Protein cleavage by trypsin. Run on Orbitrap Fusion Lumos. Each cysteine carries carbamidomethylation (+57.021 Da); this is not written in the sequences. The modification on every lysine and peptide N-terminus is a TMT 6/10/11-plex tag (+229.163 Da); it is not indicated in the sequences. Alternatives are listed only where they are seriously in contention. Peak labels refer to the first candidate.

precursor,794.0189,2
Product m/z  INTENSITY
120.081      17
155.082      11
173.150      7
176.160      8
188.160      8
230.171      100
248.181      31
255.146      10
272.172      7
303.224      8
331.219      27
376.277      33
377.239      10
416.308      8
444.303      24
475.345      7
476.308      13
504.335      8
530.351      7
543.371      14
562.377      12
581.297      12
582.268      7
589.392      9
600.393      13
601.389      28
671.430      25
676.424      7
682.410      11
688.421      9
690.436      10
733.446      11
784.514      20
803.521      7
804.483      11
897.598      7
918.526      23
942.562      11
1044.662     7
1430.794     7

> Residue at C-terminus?
That is lysine (K).

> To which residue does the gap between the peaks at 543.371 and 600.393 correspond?
The peaks are 57.022 apart, matching glycine (G) with residue mass 57.021.

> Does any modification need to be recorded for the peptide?
No reportable modification.

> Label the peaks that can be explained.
{"y1": 376.277, "y2": 475.345, "y3": 562.377, "y4": 690.436, "y5": 803.521, "y8": 1044.662, "b1": 331.219, "b2": 444.303, "b3": 543.371, "b4": 600.393, "b5": 671.430, "b6": 784.514, "b7": 897.598, "a1": 303.224, "a2": 416.308, "intact tag": 230.171}

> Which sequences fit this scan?
TIVGALIQSVK
Confidence: 99%
Competing matches: -

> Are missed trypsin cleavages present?
Zero missed sites.

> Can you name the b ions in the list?
b1, b2, b3, b4, b5, b6 and b7.

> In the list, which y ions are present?
y1, y2, y3, y4, y5 and y8.